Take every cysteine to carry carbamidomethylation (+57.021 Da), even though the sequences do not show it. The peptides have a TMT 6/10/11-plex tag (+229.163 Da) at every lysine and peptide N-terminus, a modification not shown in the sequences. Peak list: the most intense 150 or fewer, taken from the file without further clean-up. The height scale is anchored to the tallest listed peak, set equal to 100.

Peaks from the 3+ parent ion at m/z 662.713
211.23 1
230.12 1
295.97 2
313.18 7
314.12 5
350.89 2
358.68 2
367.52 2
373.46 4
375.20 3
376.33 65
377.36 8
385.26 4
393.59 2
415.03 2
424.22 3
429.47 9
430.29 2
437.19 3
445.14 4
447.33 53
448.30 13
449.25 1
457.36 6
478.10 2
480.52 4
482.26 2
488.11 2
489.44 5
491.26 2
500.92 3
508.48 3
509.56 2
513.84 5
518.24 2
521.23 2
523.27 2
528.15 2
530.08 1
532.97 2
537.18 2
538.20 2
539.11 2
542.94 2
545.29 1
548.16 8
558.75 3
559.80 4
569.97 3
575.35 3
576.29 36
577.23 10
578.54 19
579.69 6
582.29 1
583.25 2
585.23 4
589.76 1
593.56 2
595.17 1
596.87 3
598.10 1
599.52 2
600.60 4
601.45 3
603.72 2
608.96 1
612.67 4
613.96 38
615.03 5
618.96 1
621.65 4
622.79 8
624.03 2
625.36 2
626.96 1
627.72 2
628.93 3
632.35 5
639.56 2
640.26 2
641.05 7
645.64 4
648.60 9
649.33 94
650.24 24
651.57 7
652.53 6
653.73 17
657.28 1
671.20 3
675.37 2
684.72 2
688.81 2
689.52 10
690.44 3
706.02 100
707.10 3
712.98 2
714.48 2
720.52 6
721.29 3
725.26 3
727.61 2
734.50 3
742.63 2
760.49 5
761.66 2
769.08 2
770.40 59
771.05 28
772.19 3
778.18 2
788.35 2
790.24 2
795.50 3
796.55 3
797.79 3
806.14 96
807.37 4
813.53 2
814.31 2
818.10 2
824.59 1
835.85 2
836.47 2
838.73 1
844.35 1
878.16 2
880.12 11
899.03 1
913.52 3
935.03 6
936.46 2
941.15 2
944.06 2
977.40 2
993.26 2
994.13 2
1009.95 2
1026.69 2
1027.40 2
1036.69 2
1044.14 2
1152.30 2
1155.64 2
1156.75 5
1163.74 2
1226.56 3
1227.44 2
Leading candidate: GQALQGELEAALEAK
Conf.: very high, 99%
Mods: only the fixed ones
Formula: C81[13C]8H150N20[15N]2O28
Theoretical neutral mass: 1985.1199 Da
Explained intensity: 59%
Bond coverage: 10 of 14
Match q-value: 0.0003
Source protein: Pericentrin (PCNT, O95613)
Residues: 1785-1799
Species: Homo sapiens
Residues the ladder does not order: G1-L4, G6-E7
Peak identities:
376.33 → y1+
447.33 → y2+
576.29 → y3+
689.52 → y4+
760.49 → y5+
599.52 → b4+
727.61 → b5+
913.52 → b7+
1026.69 → b8+
578.54 → b9++
613.96 → b10++
649.33 → b11++
706.02 → b12++
770.40 → b13++
806.14 → b14++
429.47 → y2-H2O+
377.36 → y1+ M+1
448.30 → y2+ M+1
577.23 → y3+ M+1
690.44 → y4+ M+1
761.66 → y5+ M+1

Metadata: Taxon: Homo sapiens. The sample: material: cells (streptavidin-enriched proximity-labeled proteins); genotype: doxycycline-inducible AT1R-APEX overexpression; extract: biotin-streptavidin enrichment; method: TMT multiplexed labeling, Orbitrap. Protein cleavage by trypsin. How were the ions fragmented? By CID. Fragments were measured at unit resolution, so match them within 0.5 m/z.